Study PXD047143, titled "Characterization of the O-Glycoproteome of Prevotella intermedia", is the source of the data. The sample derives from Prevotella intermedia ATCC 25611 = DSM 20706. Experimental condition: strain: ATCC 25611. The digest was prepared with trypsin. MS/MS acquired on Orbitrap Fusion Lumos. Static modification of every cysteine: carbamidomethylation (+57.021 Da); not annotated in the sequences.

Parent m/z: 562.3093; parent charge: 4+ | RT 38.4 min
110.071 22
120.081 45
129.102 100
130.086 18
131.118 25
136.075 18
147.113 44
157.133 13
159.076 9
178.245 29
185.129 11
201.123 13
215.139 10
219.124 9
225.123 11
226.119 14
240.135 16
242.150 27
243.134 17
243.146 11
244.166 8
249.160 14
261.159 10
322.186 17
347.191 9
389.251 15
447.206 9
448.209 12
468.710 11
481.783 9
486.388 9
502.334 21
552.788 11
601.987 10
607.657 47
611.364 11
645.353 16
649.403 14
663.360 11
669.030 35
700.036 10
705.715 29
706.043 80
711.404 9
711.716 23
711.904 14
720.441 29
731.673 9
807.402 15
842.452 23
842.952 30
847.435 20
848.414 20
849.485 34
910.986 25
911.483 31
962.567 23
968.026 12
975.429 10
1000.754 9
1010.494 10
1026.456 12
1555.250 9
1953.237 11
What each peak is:
m/z 147.113: y1 +K
m/z 389.251: y3 +NK
m/z 502.334: y4 +I
m/z 649.403: y5 +F
m/z 720.441: y6 +A
m/z 849.485: y7 +E
m/z 962.567: y8 +L
m/z 481.783: y8^2
m/z 711.404: y12^2
m/z 842.452: y14^2 +FD
m/z 910.986: y15^2 +H
m/z 607.657: y15^3
m/z 645.353: y16^3 +I
m/z 669.030: y17^3 +A
m/z 711.716: y18^3 +Q
m/z 242.150: b2 +IQ
m/z 129.102: y1-H2O
m/z 130.086: y1-NH3
m/z 225.123: b2-NH3
m/z 347.191: b6-NH3^2
m/z 1010.494: b9-NH3
m/z 157.133: internal-AI-CO
m/z 185.129: internal-AI
m/z 215.139: internal-LE-CO
m/z 243.134: internal-LE
m/z 243.146: internal-NK
m/z 261.159: internal-FI
m/z 322.186: internal-AIH
m/z 110.071: Imm-H
m/z 120.081: Imm-F
m/z 711.904: y12^2 isotope
m/z 842.952: y14^2 isotope
m/z 911.483: y15^2 isotope
Call: IQAIHFDTTEKLEAFINKK
Certainty: 0.99
PTMs: none
Theoretical neutral mass: 2245.2107 Da
Intensity explained: 62%
Backbone bonds with an ion: 13 of 18
Species: Prevotella intermedia
Residues whose order the peaks leave open: F6-D7, T8-K11, N17-K18